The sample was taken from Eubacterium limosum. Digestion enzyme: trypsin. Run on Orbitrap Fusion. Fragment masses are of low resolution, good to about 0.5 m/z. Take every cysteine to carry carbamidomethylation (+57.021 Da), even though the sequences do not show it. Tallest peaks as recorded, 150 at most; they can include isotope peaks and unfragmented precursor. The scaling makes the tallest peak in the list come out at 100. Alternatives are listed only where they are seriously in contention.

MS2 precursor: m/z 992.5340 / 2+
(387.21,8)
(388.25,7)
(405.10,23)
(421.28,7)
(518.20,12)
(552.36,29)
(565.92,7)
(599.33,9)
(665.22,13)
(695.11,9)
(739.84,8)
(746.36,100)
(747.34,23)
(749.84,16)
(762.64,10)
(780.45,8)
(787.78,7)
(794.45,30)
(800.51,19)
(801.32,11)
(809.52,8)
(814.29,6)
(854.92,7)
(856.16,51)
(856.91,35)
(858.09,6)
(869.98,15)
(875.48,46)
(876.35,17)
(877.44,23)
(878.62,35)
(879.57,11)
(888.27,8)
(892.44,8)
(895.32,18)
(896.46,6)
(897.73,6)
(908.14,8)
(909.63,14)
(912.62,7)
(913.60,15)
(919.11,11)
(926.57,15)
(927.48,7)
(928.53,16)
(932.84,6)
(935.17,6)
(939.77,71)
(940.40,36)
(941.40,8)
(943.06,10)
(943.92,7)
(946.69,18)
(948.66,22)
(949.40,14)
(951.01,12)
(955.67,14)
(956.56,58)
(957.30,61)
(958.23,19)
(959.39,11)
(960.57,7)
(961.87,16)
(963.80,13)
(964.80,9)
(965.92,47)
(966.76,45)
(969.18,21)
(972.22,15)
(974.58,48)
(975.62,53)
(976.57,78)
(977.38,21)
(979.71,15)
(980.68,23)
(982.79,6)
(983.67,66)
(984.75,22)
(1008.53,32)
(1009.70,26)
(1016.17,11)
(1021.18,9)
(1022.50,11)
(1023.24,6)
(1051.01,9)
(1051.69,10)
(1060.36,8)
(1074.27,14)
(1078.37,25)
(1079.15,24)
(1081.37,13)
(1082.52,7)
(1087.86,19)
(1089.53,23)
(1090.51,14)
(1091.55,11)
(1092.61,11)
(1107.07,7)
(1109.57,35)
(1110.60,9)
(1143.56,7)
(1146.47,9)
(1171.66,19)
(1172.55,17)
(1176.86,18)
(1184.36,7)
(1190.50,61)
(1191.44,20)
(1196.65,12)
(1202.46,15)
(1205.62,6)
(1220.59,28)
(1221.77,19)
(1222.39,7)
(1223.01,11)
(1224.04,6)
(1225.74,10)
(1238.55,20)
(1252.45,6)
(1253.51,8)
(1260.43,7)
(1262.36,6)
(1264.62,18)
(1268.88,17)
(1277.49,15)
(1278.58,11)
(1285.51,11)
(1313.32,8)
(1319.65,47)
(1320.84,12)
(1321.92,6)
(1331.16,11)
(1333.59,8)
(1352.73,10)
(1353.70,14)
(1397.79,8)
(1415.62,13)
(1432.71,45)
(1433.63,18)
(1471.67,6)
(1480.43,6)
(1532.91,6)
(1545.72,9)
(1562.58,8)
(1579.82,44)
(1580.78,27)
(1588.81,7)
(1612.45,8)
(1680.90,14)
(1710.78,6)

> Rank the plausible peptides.
- LDPLIIETLTENNLTER - confident

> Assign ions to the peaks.
387.21 is y3-H2O | 405.10 is y3 | 421.28 is b4-H2O | 518.20 is y4 | 552.36 is b5 | 746.36 is y6 | 747.34 is y6 M+1 | 794.45 is b7 | 875.48 is y7 | 876.35 is y7 M+1 | 877.44 is b8-H2O | 878.62 is y15++ | 976.57 is y8 | 977.38 is y8 M+1 | 983.67 is precursor-H2O++ | 1008.53 is b9 | 1009.70 is b9 M+1 | 1089.53 is y9 | 1090.51 is y9 M+1 | 1109.57 is b10 | 1110.60 is b10 M+1 | 1190.50 is y10 | 1191.44 is y10 M+1 | 1220.59 is b11-H2O | 1221.77 is b11-H2O M+1 | 1319.65 is y11 | 1320.84 is y11 M+1 | 1352.73 is b12 | 1432.71 is y12 | 1433.63 is y12 M+1 | 1545.72 is y13 | 1579.82 is b14 | 1580.78 is b14 M+1 | 1680.90 is b15

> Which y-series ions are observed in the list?
y3, y4, y6, y7, y8, y9, y10, y11, y12, y13 and y15.

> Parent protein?
Nucleoid occlusion protein (B2M23_03140, A0AAC9QS87), residues 148 to 164.

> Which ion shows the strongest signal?
m/z 746.36 is identified as y6, representing the last 6 residues (NNLTER), charge 1+.